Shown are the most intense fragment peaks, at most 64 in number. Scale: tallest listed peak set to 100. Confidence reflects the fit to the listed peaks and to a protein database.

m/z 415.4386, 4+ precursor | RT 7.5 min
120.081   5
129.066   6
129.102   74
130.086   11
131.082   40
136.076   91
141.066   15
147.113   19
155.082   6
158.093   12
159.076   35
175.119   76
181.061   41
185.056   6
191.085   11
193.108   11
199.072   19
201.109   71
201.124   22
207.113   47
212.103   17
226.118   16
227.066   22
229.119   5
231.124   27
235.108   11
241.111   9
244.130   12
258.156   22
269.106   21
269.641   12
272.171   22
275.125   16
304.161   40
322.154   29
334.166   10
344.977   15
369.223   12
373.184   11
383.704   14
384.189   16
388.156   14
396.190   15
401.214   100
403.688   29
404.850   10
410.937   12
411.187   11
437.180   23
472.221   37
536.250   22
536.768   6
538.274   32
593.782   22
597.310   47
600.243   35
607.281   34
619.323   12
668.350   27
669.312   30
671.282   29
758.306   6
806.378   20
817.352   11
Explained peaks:
| m/z | ion |
|---|---|
| 175.119 | y1 +R |
| 304.161 | y2 +E |
| 401.214 | y3 +P |
| 201.109 | y3²⁺ |
| 538.274 | y4 +H |
| 269.641 | y4²⁺ |
| 669.312 | y5 +M |
| 806.378 | y6 +H |
| 403.688 | y6²⁺ |
| 472.221 | y7²⁺ +H |
| 593.782 | y9²⁺ +DK |
| 396.190 | y9³⁺ |
| 158.093 | y1-NH3 |
| 384.189 | y3-NH3 |
| 227.066 | b2-H2O |
| 410.937 | p-H2O⁴⁺ |
| 411.187 | p-NH3⁴⁺ |
Candidate peptides:
- EDDLDKHHMHPER, 0.99
Mods: none
Chemical formula: C68H103N23O24S
Calculated mass: 1657.7267 Da
Intensity explained: 36%
Bond coverage: 8 of 12
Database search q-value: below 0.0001
Precursor neutral mass: 1657.725 Da
Order not fixed by the main ion series: E1-L4, D5-K6

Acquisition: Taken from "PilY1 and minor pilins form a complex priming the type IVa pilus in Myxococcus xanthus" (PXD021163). The origin of the sample is Myxococcus xanthus DK 1622. Sample details: strain: DK1622 derivative. The digest was prepared with trypsin. Analysis was carried out on Q Exactive.